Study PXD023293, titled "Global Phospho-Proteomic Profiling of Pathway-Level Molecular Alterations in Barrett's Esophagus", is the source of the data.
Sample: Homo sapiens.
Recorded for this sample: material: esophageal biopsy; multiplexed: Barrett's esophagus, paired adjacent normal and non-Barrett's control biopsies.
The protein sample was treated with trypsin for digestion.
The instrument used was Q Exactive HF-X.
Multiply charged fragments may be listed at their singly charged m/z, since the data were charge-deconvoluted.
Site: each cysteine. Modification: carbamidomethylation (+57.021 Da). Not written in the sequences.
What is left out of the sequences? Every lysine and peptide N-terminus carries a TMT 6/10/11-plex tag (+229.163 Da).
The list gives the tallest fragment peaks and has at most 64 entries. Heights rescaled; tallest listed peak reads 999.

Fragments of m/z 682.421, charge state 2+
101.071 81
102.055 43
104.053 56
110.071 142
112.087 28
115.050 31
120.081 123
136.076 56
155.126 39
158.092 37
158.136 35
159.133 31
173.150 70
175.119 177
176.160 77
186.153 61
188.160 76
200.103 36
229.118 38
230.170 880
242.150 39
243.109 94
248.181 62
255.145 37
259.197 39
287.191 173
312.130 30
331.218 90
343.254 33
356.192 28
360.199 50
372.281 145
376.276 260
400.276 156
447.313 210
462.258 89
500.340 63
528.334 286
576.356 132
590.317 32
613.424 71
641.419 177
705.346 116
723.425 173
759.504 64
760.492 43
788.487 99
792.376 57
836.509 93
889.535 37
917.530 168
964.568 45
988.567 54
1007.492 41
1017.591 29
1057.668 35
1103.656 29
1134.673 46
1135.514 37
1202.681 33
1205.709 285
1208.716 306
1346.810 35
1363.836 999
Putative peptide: GLQLFEAK (prob. 99%)
Modifications: only the fixed ones
Explained intensity: 63%
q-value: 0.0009
Protein's organism: Homo sapiens
Stretches of unproven order: none
Explained peaks:
- 376.276: y1
- 447.313: y2
- 576.356: y3
- 723.425: y4
- 836.509: y5
- 964.568: y6
- 287.191: b1
- 400.276: b2
- 528.334: b3
- 641.419: b4
- 788.487: b5
- 917.530: b6
- 988.567: b7
- 259.197: a1
- 372.281: a2
- 500.340: a3
- 613.424: a4
- 760.492: a5
- 889.535: a6
- 1363.836: precursor
- 101.071: imm Q
- 102.055: imm E
- 120.081: imm F
- 230.170: tag ion